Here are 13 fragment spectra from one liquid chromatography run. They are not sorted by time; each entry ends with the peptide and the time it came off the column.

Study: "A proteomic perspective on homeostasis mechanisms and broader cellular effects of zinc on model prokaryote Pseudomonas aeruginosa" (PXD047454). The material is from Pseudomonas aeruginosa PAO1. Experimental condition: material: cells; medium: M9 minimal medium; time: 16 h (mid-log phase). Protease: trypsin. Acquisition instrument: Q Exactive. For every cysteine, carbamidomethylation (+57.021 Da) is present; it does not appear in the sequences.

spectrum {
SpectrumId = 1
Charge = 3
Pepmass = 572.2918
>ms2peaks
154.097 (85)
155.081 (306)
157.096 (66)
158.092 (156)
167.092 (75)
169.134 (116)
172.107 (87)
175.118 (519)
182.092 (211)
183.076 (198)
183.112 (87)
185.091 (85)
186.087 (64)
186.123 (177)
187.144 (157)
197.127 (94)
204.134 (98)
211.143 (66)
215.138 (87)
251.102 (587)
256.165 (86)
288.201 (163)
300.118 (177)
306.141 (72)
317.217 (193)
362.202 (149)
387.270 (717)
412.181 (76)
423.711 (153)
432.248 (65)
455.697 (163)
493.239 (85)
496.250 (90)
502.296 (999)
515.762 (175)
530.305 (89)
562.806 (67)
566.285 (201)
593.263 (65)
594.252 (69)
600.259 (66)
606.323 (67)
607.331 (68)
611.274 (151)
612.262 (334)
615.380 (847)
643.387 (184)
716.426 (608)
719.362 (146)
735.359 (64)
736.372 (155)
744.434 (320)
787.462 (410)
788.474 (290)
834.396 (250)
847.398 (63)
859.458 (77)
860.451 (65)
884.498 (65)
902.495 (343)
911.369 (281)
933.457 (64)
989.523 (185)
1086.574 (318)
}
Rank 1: QAEGKDPSDATLDVIR
ID confidence: 0.99
Matched peaks: 157.096 (int PS-CO) | 158.092 (y1-NH3) | 172.107 (a2) | 175.118 (y1) | 182.092 (b2-H2O) | 183.076 (b2-NH3) | 185.091 (int PS) | 186.123 (int GK) | 187.144 (int TL-CO) | 197.127 (int TL-H2O) | 215.138 (int TL) | 288.201 (y2) | 300.118 (int DPS) | 306.141 (b6-H2O^2+) | 387.270 (y3) | 455.697 (b9-H2O^2+) | 496.250 (b5-H2O) | 502.296 (y4) | 566.285 (precursor-H2O^3+) | 611.274 (b6-H2O) | 612.262 (b6-NH3) | 615.380 (y5) | 716.426 (y6) | 787.462 (y7) | 902.495 (y8) | 911.369 (b9-NH3) | 989.523 (y9) | 1086.574 (y10)
Eluted at 82.8 min

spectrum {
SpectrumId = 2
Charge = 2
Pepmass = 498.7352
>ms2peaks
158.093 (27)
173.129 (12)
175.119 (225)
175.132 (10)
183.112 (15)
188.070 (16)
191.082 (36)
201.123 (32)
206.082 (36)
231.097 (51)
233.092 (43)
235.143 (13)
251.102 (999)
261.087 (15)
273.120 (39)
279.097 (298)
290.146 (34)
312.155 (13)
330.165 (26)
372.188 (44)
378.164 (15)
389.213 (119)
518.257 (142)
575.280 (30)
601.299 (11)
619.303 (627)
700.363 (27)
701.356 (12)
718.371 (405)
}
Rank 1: DYVTEVDR
ID confidence: 0.99
Matched peaks: 158.093 (y1-NH3) | 173.129 (int VT-CO) | 175.119 (y1) | 183.112 (int VT-H2O) | 201.123 (int VT) | 231.097 (int TE) | 251.102 (a2) | 261.087 (b2-H2O) | 273.120 (y2-NH3) | 279.097 (b2) | 290.146 (y2) | 312.155 (int VTE-H2O) | 330.165 (int VTE) | 372.188 (y3-NH3) | 378.164 (b3) | 389.213 (y3) | 518.257 (y4) | 619.303 (y5) | 700.363 (y6-H2O) | 718.371 (y6)
Eluted at 60.9 min

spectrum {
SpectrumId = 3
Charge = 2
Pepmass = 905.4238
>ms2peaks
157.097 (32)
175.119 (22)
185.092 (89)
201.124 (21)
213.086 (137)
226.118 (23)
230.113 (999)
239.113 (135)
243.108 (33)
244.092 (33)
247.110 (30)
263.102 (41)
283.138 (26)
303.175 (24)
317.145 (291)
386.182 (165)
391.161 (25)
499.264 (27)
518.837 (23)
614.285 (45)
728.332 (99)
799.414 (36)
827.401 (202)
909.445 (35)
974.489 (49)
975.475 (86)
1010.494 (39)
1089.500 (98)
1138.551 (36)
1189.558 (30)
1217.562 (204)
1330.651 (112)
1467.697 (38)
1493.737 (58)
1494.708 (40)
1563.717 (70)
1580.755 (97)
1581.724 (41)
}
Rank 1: THFIDGGVFDQIYSPN
ID confidence: 0.99
Matched peaks: 157.097 (int GV) | 185.092 (int SP) | 213.086 (y2-NH3) | 230.113 (y2) | 239.113 (b2) | 244.092 (int DQ) | 263.102 (int FD) | 317.145 (y3) | 386.182 (b3) | 391.161 (int FDQ) | 499.264 (b4) | 614.285 (b5) | 728.332 (b7) | 799.414 (a8) | 827.401 (b8) | 974.489 (b9) | 1089.500 (b10) | 1189.558 (a11) | 1217.562 (b11) | 1330.651 (b12) | 1563.717 (b14-NH3) | 1580.755 (b14)
Eluted at 154.5 min

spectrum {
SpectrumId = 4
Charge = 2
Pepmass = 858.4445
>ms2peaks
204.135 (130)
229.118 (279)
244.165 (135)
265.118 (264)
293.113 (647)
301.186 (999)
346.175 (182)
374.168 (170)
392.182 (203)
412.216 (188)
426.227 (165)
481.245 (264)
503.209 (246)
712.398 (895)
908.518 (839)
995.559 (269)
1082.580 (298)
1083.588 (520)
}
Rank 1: EYVELSSPVPVSQPGK
ID confidence: 0.99
Matched peaks: 204.135 (y2) | 229.118 (int VE) | 265.118 (a2) | 293.113 (b2) | 301.186 (y3) | 374.168 (b3-H2O) | 392.182 (b3) | 412.216 (y4-NH3) | 503.209 (b4-H2O) | 712.398 (y7) | 908.518 (y9) | 995.559 (y10) | 1082.580 (y11)
Eluted at 109.3 min

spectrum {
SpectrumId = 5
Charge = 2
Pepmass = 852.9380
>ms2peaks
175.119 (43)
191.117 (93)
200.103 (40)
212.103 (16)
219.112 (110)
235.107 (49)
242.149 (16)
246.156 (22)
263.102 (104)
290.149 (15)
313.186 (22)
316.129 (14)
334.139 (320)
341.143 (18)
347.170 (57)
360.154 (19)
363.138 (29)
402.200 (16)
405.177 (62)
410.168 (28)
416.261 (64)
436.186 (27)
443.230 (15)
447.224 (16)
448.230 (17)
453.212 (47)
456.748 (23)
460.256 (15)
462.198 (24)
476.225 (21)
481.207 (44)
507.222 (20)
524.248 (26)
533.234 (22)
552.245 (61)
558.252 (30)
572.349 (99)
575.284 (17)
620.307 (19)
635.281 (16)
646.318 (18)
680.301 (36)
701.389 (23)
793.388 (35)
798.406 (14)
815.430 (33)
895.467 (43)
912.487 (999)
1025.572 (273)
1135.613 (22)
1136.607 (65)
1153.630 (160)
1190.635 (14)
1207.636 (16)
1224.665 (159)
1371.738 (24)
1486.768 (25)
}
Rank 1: AFDFAQLPNEGVGLAR
ID confidence: 0.99
Matched peaks: 175.119 (y1) | 191.117 (a2) | 200.103 (int AQ) | 212.103 (int PN) | 219.112 (b2) | 235.107 (int FD-CO) | 242.149 (int QL) | 246.156 (y2) | 263.102 (int FD) | 313.186 (int AQL) | 316.129 (b3-H2O) | 334.139 (b3) | 341.143 (int PNE) | 347.170 (int FAQ) | 410.168 (int FDF) | 416.261 (y4) | 448.230 (y9-NH3^2+) | 453.212 (a4) | 456.748 (y9^2+) | 460.256 (int FAQL) | 462.198 (int DFAQ) | 481.207 (b4) | 524.248 (a5) | 552.245 (b5) | 572.349 (y6) | 680.301 (b6) | 701.389 (y7) | 793.388 (b7) | 798.406 (y8-NH3) | 815.430 (y8) | 895.467 (y9-NH3) | 912.487 (y9) | 1025.572 (y10) | 1135.613 (y11-H2O) | 1136.607 (y11-NH3) | 1153.630 (y11) | 1207.636 (y12-NH3) | 1224.665 (y12) | 1371.738 (y13) | 1486.768 (y14)
Eluted at 156.8 min

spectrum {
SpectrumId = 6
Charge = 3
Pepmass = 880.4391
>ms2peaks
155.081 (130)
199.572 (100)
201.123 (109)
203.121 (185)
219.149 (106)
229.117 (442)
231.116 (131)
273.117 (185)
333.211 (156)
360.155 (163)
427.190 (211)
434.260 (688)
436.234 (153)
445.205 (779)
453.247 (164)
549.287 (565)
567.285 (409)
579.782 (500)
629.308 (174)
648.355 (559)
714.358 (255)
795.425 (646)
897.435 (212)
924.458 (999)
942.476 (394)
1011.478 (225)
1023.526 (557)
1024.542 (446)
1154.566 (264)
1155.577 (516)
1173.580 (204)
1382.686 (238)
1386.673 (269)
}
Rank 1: ATSGQPGGLQNFVEVMVEFVDTSVK
ID confidence: 0.99
Matched peaks: 155.081 (b2-H2O) | 201.123 (int VE-CO) | 203.121 (int VM-CO) | 229.117 (int VE) | 231.116 (int VM) | 273.117 (int SGQ) | 333.211 (y3) | 360.155 (int EVM) | 427.190 (b5-H2O) | 434.260 (y4) | 445.205 (b5) | 453.247 (int PGGLQ) | 549.287 (y5) | 567.285 (int PGGLQN) | 648.355 (y6) | 795.425 (y7) | 897.435 (b10) | 924.458 (y8) | 1011.478 (b11) | 1023.526 (y9) | 1154.566 (y10) | 1382.686 (y12) | 1386.673 (b14)
Eluted at 214.2 min

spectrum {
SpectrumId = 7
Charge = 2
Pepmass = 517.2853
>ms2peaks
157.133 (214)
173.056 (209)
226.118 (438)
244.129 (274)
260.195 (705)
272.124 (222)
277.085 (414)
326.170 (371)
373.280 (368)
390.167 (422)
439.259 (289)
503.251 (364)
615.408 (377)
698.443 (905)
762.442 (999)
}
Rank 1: DGVM(ox)ELIIK
ID confidence: 0.99
Matched peaks: 173.056 (b2) | 244.129 (a3) | 260.195 (y2) | 272.124 (b3) | 277.085 (int M(ox)E) | 373.280 (y3) | 390.167 (int M(ox)EL) | 503.251 (int M(ox)ELI) | 615.408 (y5) | 698.443 (y6-CH4SO) | 762.442 (y6)
Eluted at 103.9 min

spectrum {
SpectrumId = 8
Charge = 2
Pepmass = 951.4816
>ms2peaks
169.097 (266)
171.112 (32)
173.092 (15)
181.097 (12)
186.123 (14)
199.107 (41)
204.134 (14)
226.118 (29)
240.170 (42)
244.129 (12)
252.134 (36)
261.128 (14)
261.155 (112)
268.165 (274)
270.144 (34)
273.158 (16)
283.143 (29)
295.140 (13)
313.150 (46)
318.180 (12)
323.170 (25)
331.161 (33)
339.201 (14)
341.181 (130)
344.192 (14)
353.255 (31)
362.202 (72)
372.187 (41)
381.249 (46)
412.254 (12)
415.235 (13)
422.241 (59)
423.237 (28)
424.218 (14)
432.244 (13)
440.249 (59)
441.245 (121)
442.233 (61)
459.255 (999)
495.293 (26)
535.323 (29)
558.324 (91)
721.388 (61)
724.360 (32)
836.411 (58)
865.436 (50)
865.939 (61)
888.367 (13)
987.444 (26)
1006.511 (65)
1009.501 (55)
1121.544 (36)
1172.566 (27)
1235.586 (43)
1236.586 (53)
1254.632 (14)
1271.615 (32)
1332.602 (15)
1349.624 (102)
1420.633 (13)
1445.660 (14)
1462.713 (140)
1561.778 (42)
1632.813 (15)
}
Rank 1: ATPAVLNNDGLDYVPTNK
ID confidence: 0.99
Matched peaks: 169.097 (int PA) | 171.112 (int AV) | 173.092 (b2) | 181.097 (int TP-H2O) | 199.107 (int TP) | 244.129 (y2-NH3) | 252.134 (b3-H2O) | 261.155 (y2) | 268.165 (int PAV) | 270.144 (b3) | 295.140 (int PTN-H2O) | 313.150 (int PTN) | 323.170 (b4-H2O) | 341.181 (b4) | 344.192 (y3-H2O) | 362.202 (y3) | 381.249 (int PAVL) | 412.254 (a5) | 422.241 (b5-H2O) | 440.249 (b5) | 441.245 (y4-H2O) | 442.233 (y4-NH3) | 459.255 (y4) | 495.293 (int PAVLN) | 535.323 (b6-H2O) | 558.324 (y5) | 721.388 (y6) | 836.411 (y7) | 865.436 (y16^2+) | 865.939 (y16^2+ iso1) | 1006.511 (y9) | 1121.544 (y10) | 1235.586 (y11) | 1236.586 (y11 iso1) | 1332.602 (y12-NH3) | 1349.624 (y12) | 1462.713 (y13) | 1561.778 (y14) | 1632.813 (y15)
Eluted at 116.9 min

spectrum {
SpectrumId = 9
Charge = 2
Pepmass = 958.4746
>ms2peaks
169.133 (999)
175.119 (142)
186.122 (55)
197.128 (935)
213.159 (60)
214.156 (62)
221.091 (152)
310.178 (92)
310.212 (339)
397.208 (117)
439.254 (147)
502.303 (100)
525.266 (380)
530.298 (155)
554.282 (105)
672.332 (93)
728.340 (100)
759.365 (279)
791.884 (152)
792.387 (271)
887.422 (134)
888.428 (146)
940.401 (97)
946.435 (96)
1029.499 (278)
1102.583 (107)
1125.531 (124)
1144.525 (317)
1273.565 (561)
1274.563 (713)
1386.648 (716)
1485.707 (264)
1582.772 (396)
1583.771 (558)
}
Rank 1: YGIPVIEDAAQSFGASYK
ID confidence: 0.99
Matched peaks: 169.133 (int PV-CO) | 197.128 (int PV) | 213.159 (int VI) | 221.091 (b2) | 310.178 (y2) | 310.212 (int IPV) | 397.208 (y3) | 439.254 (int PVIE) | 502.303 (a5) | 525.266 (y5) | 530.298 (b5) | 554.282 (int PVIED) | 672.332 (y6) | 759.365 (y7) | 791.884 (y15^2+) | 792.387 (y15^2+ iso1) | 887.422 (y8) | 888.428 (y8 iso1) | 1029.499 (y10) | 1144.525 (y11) | 1273.565 (y12) | 1274.563 (y12 iso1) | 1386.648 (y13) | 1485.707 (y14) | 1582.772 (y15) | 1583.771 (y15 iso1)
Eluted at 181.8 min

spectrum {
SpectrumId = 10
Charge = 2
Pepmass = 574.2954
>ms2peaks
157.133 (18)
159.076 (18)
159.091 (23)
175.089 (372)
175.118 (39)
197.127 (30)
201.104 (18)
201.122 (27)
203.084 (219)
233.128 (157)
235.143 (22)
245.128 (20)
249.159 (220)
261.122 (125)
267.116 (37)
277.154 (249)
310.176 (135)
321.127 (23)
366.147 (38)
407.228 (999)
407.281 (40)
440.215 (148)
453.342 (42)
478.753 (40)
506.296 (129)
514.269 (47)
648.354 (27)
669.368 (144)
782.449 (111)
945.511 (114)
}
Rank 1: AMYLYVPYK
ID confidence: 0.99
Matched peaks: 175.089 (a2) | 197.127 (int VP) | 203.084 (b2) | 233.128 (int PY-CO) | 249.159 (int YL-CO) | 261.122 (int PY) | 277.154 (int YL) | 310.176 (y2) | 366.147 (b3) | 407.228 (y3) | 440.215 (int YLY) | 506.296 (y4) | 669.368 (y5) | 782.449 (y6) | 945.511 (y7)
Eluted at 129.2 min

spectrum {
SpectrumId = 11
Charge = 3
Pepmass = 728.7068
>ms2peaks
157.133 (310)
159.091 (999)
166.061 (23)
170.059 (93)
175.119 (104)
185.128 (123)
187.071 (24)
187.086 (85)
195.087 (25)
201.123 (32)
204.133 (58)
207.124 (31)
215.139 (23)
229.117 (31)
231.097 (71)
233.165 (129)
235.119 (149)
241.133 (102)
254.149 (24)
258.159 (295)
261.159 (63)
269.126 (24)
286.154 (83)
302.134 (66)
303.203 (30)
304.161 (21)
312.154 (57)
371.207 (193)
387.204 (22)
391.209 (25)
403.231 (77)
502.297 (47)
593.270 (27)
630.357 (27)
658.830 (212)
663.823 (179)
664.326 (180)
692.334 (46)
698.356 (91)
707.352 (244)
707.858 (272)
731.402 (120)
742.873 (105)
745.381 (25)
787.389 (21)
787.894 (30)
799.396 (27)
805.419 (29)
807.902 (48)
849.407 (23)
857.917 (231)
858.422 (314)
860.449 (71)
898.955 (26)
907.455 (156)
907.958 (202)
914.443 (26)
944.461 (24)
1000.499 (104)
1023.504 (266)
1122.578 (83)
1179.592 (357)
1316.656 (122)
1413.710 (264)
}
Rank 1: ALWVTEAPHGVYETQVVER
ID confidence: 0.99
Matched peaks: 157.133 (a2) | 159.091 (imm W) | 175.119 (y1) | 185.128 (b2) | 195.087 (int HG) | 201.123 (int VT) | 207.124 (int PH-CO) | 229.117 (int VE) | 231.097 (int TE) | 235.119 (int PH) | 286.154 (y2-H2O) | 302.134 (int TEA) | 304.161 (y2) | 371.207 (b3) | 387.204 (int WVT) | 391.209 (int PHGV) | 403.231 (y3) | 502.297 (y4) | 630.357 (y5) | 658.830 (y11^2+) | 698.356 (y12-H2O^2+) | 707.352 (y12^2+) | 707.858 (y12^2+ iso1) | 731.402 (y6) | 742.873 (y13^2+) | 849.407 (y15-NH3^2+) | 857.917 (y15^2+) | 858.422 (y15^2+ iso1) | 860.449 (y7) | 898.955 (y16-NH3^2+) | 907.455 (y16^2+) | 907.958 (y16^2+ iso1) | 1000.499 (y17^2+) | 1023.504 (y8) | 1122.578 (y9) | 1179.592 (y10) | 1316.656 (y11) | 1413.710 (y12)
Eluted at 130.9 min

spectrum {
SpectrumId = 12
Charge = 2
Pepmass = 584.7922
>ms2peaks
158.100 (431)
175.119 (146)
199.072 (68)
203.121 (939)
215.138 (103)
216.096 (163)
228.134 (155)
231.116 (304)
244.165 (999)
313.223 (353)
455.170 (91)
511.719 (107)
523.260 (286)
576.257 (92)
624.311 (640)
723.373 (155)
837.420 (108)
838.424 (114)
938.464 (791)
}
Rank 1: MVTNVTNFSR
ID confidence: 0.99
Matched peaks: 175.119 (y1) | 203.121 (a2) | 216.096 (int TN) | 231.116 (b2) | 523.260 (y4) | 624.311 (y5) | 723.373 (y6) | 837.420 (y7) | 838.424 (y7 iso1) | 938.464 (y8)
Eluted at 79.0 min

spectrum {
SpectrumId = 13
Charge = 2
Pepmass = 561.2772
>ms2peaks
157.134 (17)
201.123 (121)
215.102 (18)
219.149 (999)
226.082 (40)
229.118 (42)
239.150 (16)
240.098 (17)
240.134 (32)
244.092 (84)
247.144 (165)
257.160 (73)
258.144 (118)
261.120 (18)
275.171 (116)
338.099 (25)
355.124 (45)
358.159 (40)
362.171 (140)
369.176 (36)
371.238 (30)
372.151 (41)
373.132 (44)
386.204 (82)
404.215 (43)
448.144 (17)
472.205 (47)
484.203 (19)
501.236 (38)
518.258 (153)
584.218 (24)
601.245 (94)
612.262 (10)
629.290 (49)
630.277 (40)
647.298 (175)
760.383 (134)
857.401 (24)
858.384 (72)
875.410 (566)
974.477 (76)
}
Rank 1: FVDIENEQK
ID confidence: 0.99
Matched peaks: 201.123 (int DI-CO) | 215.102 (int VD) | 219.149 (a2) | 226.082 (int EN-H2O) | 229.118 (int DI) | 244.092 (int EN) | 247.144 (b2) | 257.160 (y2-H2O) | 258.144 (y2-NH3) | 275.171 (y2) | 358.159 (int DIE) | 362.171 (b3) | 372.151 (int NEQ) | 386.204 (y3-H2O) | 404.215 (y3) | 472.205 (int DIEN) | 518.258 (y4) | 629.290 (y5-H2O) | 630.277 (y5-NH3) | 647.298 (y5) | 760.383 (y6) | 857.401 (y7-H2O) | 858.384 (y7-NH3) | 875.410 (y7) | 974.477 (y8)
Eluted at 62.2 min